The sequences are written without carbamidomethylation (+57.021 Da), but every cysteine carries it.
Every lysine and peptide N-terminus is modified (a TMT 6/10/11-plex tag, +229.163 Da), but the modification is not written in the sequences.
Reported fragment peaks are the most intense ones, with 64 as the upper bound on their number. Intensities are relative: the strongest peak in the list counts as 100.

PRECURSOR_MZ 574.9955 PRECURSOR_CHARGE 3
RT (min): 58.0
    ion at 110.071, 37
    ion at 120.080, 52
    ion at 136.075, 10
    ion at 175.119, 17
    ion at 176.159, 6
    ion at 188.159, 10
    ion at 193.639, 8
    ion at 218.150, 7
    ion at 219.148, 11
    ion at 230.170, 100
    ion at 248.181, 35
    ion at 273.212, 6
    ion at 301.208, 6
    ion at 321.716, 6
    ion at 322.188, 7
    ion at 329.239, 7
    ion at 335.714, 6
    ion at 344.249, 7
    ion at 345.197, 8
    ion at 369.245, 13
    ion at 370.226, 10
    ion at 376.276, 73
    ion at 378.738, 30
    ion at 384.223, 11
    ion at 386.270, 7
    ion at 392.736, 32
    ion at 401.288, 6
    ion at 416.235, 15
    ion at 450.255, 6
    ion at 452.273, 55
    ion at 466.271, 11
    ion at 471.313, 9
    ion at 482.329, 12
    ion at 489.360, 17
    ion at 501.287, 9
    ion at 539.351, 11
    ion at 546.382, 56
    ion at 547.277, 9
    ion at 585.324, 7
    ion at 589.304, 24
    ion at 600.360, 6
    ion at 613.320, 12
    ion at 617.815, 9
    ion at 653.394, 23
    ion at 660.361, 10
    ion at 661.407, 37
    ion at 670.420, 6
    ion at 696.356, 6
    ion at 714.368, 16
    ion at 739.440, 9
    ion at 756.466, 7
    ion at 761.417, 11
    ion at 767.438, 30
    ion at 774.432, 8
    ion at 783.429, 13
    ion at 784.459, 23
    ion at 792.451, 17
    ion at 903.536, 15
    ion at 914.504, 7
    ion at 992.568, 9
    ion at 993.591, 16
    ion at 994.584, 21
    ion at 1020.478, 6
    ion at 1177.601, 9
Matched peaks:
y1 +K	376.28
y2 +L	489.36
y3 +G	546.38
y4 +D	661.41
y5 +M	792.45
b1 +R	386.27
b1++	193.64
b4 +IGN	670.42
b4++	335.71
b5 +N	784.46
b5++	392.74
b6++ +F	466.27
b8 +MD	1177.60
b8++	589.30
b9++ +G	617.82
y5-H2O	774.43
b2-NH3	482.33
b3-NH3	539.35
b4-NH3	653.39
b5-NH3	767.44
b5-NH3++	384.22
b6-NH3	914.50
a5	756.47
immonium F	120.08
whole tag	230.17
Interpretation: RIGNNFMDGLK (confidence 0.99)
Mods: only the fixed ones
Elemental formula: C70[13C]8H129N19[15N]2O20S
Precursor mass error: -0.3 ppm
Share of listed intensity explained: 54%
Source protein: Calponin-1 (CNN1, P51911)
Location: 45-55
Measured neutral mass: 1721.965 Da
Order not fixed by the main ion series: I2-N4

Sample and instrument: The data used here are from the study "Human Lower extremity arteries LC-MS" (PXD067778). In terms of species, the sample is from Homo sapiens. Sample details: material: lower extremity artery. Peptides were generated by digestion with trypsin. The peptide ions were fragmented by HCD; the mass spectrometer was TripleTOF 5600.